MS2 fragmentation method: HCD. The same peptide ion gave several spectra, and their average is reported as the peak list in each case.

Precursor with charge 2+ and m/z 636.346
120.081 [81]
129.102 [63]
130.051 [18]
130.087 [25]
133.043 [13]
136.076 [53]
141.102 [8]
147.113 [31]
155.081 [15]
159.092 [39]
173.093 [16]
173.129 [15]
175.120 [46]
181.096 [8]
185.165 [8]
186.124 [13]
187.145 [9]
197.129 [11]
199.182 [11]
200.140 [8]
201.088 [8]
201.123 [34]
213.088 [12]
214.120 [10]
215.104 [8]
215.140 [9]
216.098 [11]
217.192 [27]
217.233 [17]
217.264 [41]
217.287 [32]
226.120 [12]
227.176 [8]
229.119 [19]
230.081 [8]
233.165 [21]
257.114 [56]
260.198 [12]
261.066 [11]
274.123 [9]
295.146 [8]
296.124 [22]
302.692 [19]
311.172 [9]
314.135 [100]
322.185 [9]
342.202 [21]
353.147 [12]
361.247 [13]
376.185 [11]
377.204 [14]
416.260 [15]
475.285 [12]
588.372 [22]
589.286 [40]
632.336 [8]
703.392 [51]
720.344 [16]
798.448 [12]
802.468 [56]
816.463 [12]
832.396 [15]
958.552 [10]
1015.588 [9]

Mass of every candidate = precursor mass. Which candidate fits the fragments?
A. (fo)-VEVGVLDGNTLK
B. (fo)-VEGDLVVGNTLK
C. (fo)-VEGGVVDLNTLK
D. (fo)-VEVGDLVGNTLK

Choice C ((fo)-VEGGVVDLNTLK).

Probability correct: 99%
Fragment ions:
m/z 314.14: b3
m/z 129.10: y1-H2O
m/z 802.47: y7
m/z 257.11: b2
m/z 703.39: y6
m/z 147.11: y1
m/z 130.09: y1-NH3
m/z 588.37: y5
m/z 296.12: b3-H2O
m/z 229.12: a2
m/z 361.25: y3
m/z 260.20: y2
m/z 353.15: b4-H2O
m/z 475.29: y4
m/z 214.12: int. GGV
m/z 958.55: y9
m/z 1015.59: y10